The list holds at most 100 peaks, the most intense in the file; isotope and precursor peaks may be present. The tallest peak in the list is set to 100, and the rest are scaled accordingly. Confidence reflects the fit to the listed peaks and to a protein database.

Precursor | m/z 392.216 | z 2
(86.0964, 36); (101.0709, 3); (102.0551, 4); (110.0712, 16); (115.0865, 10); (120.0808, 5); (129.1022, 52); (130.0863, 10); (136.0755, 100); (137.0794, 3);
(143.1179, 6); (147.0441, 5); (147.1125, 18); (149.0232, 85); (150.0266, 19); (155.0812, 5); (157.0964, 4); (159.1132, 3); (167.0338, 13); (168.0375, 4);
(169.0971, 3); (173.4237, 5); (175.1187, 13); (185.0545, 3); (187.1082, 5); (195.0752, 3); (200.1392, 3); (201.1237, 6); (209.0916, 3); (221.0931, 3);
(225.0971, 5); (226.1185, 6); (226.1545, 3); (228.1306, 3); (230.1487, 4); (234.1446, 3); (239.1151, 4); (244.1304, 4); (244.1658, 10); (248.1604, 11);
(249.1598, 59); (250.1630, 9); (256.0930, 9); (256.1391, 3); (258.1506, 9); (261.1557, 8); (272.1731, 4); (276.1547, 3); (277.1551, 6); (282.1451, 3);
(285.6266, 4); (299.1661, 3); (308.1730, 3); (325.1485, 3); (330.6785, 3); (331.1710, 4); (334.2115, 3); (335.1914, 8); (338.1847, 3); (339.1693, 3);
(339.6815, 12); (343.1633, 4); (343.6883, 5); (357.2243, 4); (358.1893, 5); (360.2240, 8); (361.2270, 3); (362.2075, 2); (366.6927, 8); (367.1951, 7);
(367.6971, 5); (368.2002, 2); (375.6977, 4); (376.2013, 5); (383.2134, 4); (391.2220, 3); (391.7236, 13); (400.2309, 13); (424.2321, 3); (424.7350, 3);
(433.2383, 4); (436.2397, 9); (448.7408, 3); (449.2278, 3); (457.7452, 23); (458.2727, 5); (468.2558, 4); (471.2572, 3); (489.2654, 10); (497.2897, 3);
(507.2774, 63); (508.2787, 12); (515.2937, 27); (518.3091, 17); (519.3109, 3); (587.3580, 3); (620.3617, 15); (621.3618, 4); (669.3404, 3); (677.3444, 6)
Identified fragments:
86.10  immonium L/I
129.10  y1-18
130.09  y1-17
136.08  immonium Y
137.08  immonium Y+i
147.11  y1
230.15  y2-18
248.16  y2
249.16  a2
250.16  a2+i
277.16  b2
335.19  y3
383.21  parent-18^2
436.24  y4
489.27  y5-18
507.28  y5
508.28  y5+i
620.36  y6
621.36  y6+i
Rank 1: YIATSTK
Est. probability: 99%
Modifications: none
Molecular formula: C35H58N8O12
Calculated mass: 782.4174 Da
Bond coverage: 6 of 6
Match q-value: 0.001
Residues the ladder does not order: none

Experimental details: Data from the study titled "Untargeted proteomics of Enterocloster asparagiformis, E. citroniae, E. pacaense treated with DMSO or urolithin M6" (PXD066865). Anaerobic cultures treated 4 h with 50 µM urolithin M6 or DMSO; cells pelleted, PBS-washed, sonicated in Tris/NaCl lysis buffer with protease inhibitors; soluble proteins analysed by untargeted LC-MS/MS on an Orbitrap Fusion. Recorded for this sample: material: cell lysate; treatment: vehicle (DMSO); time: 4 h. Enzyme: trypsin. What were the spectra measured on? Orbitrap Fusion.